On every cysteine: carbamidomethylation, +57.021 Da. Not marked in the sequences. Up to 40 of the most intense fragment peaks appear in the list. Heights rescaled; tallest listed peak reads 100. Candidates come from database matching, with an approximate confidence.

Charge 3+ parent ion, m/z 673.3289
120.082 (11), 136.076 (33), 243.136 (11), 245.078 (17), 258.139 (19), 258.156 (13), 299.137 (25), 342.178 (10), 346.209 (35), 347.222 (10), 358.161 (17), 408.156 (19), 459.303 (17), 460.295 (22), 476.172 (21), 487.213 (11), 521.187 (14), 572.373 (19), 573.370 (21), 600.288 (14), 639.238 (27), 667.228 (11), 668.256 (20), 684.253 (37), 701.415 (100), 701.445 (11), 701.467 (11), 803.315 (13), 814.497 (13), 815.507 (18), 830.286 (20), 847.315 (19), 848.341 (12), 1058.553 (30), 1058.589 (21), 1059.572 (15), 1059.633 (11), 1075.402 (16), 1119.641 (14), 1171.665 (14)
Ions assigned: 136.076 imm(Y); 258.139 y2-NH3; 299.137 a2; 346.209 y3; 358.161 internal IDE; 572.373 y5; 667.228 b6-NH3; 684.253 b6; 701.415 y6; 814.497 y7; 830.286 b7-NH3; 847.315 b7; 1058.589 y9; 1171.665 y10
Proposed sequence: YYGGNEYIDEIELLAQK
Probability correct: 90%
Also possible: none
Modifications: none
Precursor mass error: -1.6 ppm
Matched intensity: 48%
Bonds covered: 7 of 16
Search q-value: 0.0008
Order not fixed by the main ion series: Y1-E6, D9-E10, A15-K17

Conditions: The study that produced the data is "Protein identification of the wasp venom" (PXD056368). Recorded for this sample: organism: Vespa mandarinia; material: venom sac (female wasp); extract: acetone-precipitated protein, SDS-PAGE in-gel tryptic digest. Proteins were proteolysed with trypsin. What were the spectra measured on? TripleTOF 5600+.